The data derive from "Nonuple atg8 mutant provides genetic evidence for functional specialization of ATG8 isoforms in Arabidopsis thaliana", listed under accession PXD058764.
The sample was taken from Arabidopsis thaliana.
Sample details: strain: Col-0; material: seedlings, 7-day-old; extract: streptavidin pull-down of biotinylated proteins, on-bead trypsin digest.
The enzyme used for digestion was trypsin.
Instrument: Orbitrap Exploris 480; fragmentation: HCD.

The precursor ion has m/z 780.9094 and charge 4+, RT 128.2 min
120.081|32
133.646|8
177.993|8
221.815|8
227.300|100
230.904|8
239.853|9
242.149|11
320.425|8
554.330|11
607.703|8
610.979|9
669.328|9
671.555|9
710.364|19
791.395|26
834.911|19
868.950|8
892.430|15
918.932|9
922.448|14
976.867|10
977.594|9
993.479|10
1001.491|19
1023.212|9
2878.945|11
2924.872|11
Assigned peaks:
- 710.364: y6
- 922.448: y8 +PN(deam)
- 669.328: y12²⁺
- 791.395: y14²⁺ +PF
- 834.911: y15²⁺ +S
- 242.149: b3 +AGL
- 554.330: b6 +ALQ
- 918.932: y17-NH3²⁺
- 120.081: F immonium
Suggested sequence: AGLALQPIATALFANSPFTEGKPN(deam)GFLSMR (prob. 60%)
Observed mass: 3119.608 Da